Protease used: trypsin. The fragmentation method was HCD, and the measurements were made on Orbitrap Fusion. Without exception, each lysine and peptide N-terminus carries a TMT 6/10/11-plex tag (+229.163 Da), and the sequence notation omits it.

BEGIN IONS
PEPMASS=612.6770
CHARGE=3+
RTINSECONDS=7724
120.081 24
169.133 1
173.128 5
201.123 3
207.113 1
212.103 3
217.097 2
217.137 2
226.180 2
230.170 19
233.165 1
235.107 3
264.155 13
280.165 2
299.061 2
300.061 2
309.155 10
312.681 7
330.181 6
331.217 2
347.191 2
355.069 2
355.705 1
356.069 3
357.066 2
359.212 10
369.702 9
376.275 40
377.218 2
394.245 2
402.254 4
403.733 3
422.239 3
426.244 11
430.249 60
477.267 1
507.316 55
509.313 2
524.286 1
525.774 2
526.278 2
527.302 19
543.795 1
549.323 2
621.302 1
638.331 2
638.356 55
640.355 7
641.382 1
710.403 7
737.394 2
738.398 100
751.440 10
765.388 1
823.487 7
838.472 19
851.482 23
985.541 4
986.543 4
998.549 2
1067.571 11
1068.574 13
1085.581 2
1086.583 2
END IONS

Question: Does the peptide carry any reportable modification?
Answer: Negative.

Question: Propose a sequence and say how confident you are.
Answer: EAPPNLFSIMMK
Confidence in the match: 99%

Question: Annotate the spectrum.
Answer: 120.081 -> imm. F, 173.128 -> int SI-CO, 201.123 -> int SI, 207.113 -> int FS-CO, 212.103 -> int PN, 217.097 -> int FS-H2O, 230.170 -> whole tag, 235.107 -> int FS, 309.155 -> int PPN, 331.217 -> a1, 359.212 -> b1, 376.275 -> y1, 402.254 -> a2, 422.239 -> int PPNL, 430.249 -> b2, 507.316 -> y2, 527.302 -> b3, 638.356 -> y3, 710.403 -> a5, 738.398 -> b5, 751.440 -> y4, 823.487 -> a6, 838.472 -> y5, 851.482 -> b6, 985.541 -> y6, 986.543 -> y6 iso1, 998.549 -> b7, 1067.571 -> b8-H2O, 1068.574 -> b8-H2O iso1, 1085.581 -> b8, 1086.583 -> b8 iso1

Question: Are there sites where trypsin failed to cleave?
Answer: None.

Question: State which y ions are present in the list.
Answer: y1, y2, y3, y4, y5 and y6.

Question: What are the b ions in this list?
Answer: b1, b2, b3, b5, b6, b7 and b8.

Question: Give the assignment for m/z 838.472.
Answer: Peak at m/z 838.472, assigned y5: the last 5 residues (SIMMK), charge 1+.